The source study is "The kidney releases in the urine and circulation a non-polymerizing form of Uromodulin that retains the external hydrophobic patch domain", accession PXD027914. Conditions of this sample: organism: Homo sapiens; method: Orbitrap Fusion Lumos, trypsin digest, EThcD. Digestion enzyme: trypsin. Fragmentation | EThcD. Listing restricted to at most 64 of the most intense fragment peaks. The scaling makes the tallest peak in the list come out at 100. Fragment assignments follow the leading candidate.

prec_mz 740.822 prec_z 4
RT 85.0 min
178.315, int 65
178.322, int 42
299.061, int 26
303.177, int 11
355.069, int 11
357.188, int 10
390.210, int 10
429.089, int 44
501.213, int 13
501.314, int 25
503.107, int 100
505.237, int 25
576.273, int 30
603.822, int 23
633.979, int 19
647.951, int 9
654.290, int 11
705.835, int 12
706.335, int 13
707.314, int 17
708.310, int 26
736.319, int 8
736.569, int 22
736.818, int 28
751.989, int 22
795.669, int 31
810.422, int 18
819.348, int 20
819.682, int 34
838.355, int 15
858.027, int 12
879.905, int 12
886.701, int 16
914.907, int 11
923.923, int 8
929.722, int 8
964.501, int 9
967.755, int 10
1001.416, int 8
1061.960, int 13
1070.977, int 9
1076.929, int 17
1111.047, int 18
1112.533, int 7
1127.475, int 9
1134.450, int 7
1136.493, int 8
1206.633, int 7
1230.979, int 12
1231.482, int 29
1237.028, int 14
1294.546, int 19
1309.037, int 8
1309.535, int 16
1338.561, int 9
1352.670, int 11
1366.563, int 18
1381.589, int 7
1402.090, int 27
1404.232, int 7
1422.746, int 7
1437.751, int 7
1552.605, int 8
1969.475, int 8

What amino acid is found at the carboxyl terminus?
R, that is, arginine.

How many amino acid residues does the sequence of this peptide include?
Length: 26 residues.

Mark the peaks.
{"303.177": "y3 +GAR", "390.210": "y4 +S", "505.237": "y5 +D", "576.273": "y6 +A", "707.314": "y7 +M", "838.355": "y8 +M", "1001.416": "y9 +Y", "501.213": "y9^2+", "1230.979": "z22^2+", "1309.037": "z23^2+ +R", "914.907": "b16^2+", "1061.960": "b18^2+ +MY", "708.310": "b18^3+", "1127.475": "b19^2+ +M", "751.989": "b19^3+", "795.669": "b20^3+ +M", "819.348": "b21^3+ +A", "886.701": "b23^3+ +DS", "501.314": "c4", "810.422": "c7 +HGD", "705.835": "c12^2+", "879.905": "c15^2+ +SFN", "1237.028": "c21^2+", "1294.546": "c22^2+ +D", "1366.563": "c24^2+ +SG", "1402.090": "c25^2+ +A", "736.319": "parent-H2O^4+", "736.569": "parent-NH3^4+", "706.335": "c12^2+ isotope", "736.818": "parent-NH3^4+ isotope", "819.682": "b21^3+ isotope", "1231.482": "z22^2+ isotope", "1309.535": "z23^2+ isotope"}

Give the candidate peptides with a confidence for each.
VIDRHGDEVDQESFNSMYMMADSGAR (0.99)

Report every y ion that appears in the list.
y3, y4, y5, y6, y7, y8 and y9.

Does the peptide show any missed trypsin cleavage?
Count: 1. Location: after R4.

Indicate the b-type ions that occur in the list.
b16, b18, b19, b20, b21 and b23.

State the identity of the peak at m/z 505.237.
At m/z 505.237 the ion is y5, which denotes the last 5 residues (DSGAR), charge 1+.